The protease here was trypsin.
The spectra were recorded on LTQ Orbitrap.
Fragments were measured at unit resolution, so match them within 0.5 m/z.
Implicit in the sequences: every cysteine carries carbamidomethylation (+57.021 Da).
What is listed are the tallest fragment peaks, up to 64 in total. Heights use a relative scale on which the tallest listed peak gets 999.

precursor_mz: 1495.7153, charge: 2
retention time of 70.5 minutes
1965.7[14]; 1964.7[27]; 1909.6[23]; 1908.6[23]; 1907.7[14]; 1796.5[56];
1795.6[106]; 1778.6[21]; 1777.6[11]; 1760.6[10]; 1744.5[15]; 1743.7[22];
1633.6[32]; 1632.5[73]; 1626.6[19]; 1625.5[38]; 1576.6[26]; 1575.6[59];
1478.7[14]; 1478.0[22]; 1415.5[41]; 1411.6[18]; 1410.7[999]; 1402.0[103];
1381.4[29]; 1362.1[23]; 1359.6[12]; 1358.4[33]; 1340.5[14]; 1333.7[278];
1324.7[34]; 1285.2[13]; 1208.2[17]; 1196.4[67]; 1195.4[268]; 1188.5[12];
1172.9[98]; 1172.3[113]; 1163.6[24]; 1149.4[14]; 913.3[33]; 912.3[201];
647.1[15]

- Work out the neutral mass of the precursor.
  Neutral mass = 2 × (m/z − 1.00728) = 2989.416 Da.

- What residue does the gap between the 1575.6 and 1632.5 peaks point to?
  The residue mass of glycine (G) is 57.0, which matches the gap of 56.9.

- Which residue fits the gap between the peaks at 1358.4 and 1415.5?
  Observed 57.1, residue mass 57.0, matched to glycine (G).

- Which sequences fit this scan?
  GLPGPPGAPGPQGFQGPPGEPGEPGGSGPMGPR
Probability: 99%

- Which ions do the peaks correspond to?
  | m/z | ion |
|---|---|
| 912.3 | y10+ |
| 913.3 | y10+ iso1 |
| 1163.6 | y25-H2O++ |
| 1172.3 | y25++ |
| 1195.4 | y13+ |
| 1196.4 | y13+ iso1 |
| 1333.7 | y29++ |
| 1340.5 | b15-H2O+ |
| 1358.4 | b15+ |
| 1359.6 | b15+ iso1 |
| 1362.1 | y30++ |
| 1381.4 | y15+ |
| 1402.0 | y31-H2O++ or y31-NH3++ |
| 1410.7 | y31++ |
| 1415.5 | b16+ |
| 1575.6 | y17+ |
| 1576.6 | y17+ iso1 |
| 1632.5 | y18+ |
| 1633.6 | y18+ iso1 |
| 1743.7 | y19-NH3+ |
| 1778.6 | b20-NH3+ |
| 1795.6 | b20+ |
| 1796.5 | b20+ iso1 |
| 1964.7 | y21+ |
| 1965.7 | y21+ iso1 |